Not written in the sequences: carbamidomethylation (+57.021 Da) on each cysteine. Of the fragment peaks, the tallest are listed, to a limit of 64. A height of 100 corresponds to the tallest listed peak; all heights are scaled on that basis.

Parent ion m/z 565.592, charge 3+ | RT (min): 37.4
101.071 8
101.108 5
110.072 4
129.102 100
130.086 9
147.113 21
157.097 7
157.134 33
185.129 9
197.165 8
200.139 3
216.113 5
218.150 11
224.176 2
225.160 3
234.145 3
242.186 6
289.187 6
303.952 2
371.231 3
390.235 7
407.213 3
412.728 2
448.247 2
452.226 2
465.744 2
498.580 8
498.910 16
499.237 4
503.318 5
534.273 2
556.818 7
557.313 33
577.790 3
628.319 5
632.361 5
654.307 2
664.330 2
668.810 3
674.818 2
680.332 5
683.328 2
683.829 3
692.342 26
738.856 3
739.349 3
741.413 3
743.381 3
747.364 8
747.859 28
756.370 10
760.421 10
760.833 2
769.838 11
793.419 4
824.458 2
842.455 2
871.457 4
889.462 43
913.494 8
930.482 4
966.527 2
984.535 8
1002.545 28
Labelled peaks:
ion	m/z
y1	147.113
y11²⁺	668.810
y13²⁺	769.838
b2	157.097
y1-NH3	130.086
y13-H2O²⁺	760.833
a2	129.102
immonium K	101.108
Peptide call: GVSDEDTDEEKETLK - 0.60
Neutral mass: 1693.754 Da
Apparently also in the isolation window: KIEQELTAAK [z=2] - y2 218.150, b2 242.186, y3 289.187, b3 371.231, y4 390.235, y5 503.318, y6 632.361, b6 741.413, y7 760.421, y8 889.462, b8 913.494, b9 984.535, y9 1002.545

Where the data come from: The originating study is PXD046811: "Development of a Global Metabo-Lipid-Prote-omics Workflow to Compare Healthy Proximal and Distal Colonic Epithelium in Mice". The material is from Mus musculus. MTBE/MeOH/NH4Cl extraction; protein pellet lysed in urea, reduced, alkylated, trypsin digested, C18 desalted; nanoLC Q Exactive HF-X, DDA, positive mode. Recorded for this sample: genotype: wild type; health: healthy. The protein sample was treated with trypsin for digestion. MS/MS on Q Exactive HF-X, fragmentation by HCD.